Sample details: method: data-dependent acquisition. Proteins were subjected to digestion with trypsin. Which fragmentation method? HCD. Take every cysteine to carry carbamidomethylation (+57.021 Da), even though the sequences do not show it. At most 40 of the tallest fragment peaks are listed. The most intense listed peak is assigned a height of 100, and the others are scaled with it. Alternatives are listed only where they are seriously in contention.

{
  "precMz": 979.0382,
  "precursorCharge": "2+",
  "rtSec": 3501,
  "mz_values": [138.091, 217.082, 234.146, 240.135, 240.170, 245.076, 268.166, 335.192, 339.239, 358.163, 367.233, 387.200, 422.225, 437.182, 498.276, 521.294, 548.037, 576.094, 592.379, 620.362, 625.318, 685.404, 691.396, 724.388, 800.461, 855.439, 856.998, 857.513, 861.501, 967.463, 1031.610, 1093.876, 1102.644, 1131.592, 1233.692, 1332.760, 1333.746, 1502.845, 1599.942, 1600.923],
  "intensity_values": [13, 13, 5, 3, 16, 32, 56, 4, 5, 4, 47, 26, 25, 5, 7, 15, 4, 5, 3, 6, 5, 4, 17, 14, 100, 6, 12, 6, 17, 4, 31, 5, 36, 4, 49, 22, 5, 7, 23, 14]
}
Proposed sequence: DELPK[+42.0106]VMAGLGIAVVSTSK
Certainty: probable, 90%
Close rivals: none
Chemical formula: C86H149N21O28S
Precursor mass error: +0.9 ppm
Intensity explained: 84%
Bonds covered: 14 of 18
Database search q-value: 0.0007
Neutral mass: 1956.062 Da
Assignments: 234.146 = y2, 335.192 = y3, 422.225 = y4, 521.294 = y5, 620.362 = y6, 691.396 = y7, 861.501 = y9, 1031.610 = y11, 1102.644 = y12, 1233.692 = y13, 1332.760 = y14, 1502.845 = y15, 1599.942 = y16, 800.461 = y16^2, 856.998 = y17^2, 245.076 = b2, 358.163 = b3, 625.318 = b5, 724.388 = b6, 855.439 = b7, 217.082 = a2, 240.170 = int PK[+42.0106]-CO, 268.166 = int PK[+42.0106], 367.233 = int PK[+42.0106]V, 498.276 = int PK[+42.0106]VM